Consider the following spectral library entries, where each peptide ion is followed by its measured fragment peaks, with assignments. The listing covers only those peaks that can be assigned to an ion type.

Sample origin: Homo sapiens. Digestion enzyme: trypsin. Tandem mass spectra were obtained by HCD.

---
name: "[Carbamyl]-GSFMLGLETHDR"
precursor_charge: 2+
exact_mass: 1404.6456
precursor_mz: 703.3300
masses: [104.053,120.081,175.119,188.067,215.140,243.134,307.139,317.124,335.134,427.205,466.175,528.252,657.294,770.372,827.401,940.483,1071.517]
heights: [4,100,31,6,4,6,18,36,72,4,16,6,16,6,71,30,7]
ann: ["imm M","imm F","y1","b2","int. LE-CO","int. LE","a3","b3-H2O","b3","y3","b4","y4","y5","y6","y7","y8","y9"]
Est. probability: 99%

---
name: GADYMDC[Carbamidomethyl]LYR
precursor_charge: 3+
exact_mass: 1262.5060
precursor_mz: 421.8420
masses: [101.071,104.053,129.065,133.042,136.075,158.092,175.119,187.071,244.092,251.102,279.095,321.153,338.181,379.159,407.155,451.265,611.293,726.321,857.358]
heights: [50,28,30,20,83,7,60,4,28,49,7,14,100,21,5,54,42,30,16]
ann: ["a2","imm M","b2","imm C(cam)","imm Y","y1-NH3","y1","int. AD","b3","int. DY-CO","int. DY","y2-NH3","y2","a4","b4","y3","y4","y5","y6"]
Est. probability: 99%

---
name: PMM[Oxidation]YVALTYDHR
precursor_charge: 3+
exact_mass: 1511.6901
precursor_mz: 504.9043
masses: [110.071,136.075,158.092,175.118,201.105,215.138,229.100,279.083,283.110,294.167,295.148,295.637,311.105,312.177,346.161,376.135,410.174,427.203,442.145,475.198,511.203,539.198,574.268,590.267,610.271,638.266,673.304,674.286,681.308,691.314,709.303,786.386,804.397,857.424,875.434]
heights: [7,24,4,27,8,3,7,6,6,5,4,4,5,100,5,36,10,15,4,3,9,29,3,23,7,15,3,3,6,39,16,4,13,5,15]
ann: ["imm H","imm Y","y1-NH3","y1","a2","int. LT","b2","int. MM[Oxidation]","int. M[Oxidation]Y-CO","y2-H2O","y2-NH3","y4^2","int. M[Oxidation]Y","y2","y5^2","b3","y3-NH3","y3","int. MM[Oxidation]Y","b4-CH4SO","a4","b4","b5-CH4SO","y4","a5","b5","y5-H2O","y5-NH3","a6","y5","b6","y6-H2O","y6","y7-H2O","y7"]
Est. probability: 98%